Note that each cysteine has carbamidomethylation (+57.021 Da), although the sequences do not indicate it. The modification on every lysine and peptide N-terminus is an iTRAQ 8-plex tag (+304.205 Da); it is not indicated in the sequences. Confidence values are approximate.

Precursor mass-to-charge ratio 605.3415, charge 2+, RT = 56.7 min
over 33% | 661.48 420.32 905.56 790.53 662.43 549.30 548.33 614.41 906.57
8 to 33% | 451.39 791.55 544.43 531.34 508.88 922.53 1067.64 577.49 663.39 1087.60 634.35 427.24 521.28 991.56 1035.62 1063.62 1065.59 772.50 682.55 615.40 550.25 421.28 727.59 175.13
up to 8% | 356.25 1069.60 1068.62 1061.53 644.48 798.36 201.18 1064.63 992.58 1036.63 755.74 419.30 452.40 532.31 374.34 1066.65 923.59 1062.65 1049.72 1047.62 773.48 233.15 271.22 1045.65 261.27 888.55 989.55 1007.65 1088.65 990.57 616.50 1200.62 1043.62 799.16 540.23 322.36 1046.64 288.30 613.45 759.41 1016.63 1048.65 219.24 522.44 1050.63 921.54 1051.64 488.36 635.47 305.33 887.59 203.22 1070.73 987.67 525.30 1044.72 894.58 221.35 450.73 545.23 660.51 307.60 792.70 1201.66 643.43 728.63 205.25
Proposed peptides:
- DEIPYLR (50%)
- DELPYLR (50%)
I/L variants: identical fragment masses.
Neutral mass: 1208.668 Da
Peaks accounted for, taking the likeliest candidate: 175.13 y1; 271.22 y2-NH3; 288.30 y2; 420.32 b1; 421.28 b1 13C; 451.39 y3; 452.40 y3 13C; 521.28 a2; 531.34 b2-H2O or y4-NH3; 548.33 y4; 549.30 b2; 550.25 b2 13C; 634.35 a3; 643.43 y5-H2O; 661.48 y5; 759.41 b4; 772.50 y6-H2O; 790.53 y6; 791.55 y6 13C; 894.58 a5; 922.53 b5; 923.59 b5 13C; 1007.65 a6; 1035.62 b6; 1036.63 b6 13C

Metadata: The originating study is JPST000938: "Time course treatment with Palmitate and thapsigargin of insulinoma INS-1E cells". Biological source: Rattus rattus. The sample: material: INS-1E insulinoma cells; strain: INS-1E. Digestion of the proteins employed trypsin. How were the spectra acquired? On LTQ Orbitrap Velos, using CID. The fragment scans are low resolution (about ±0.5 m/z).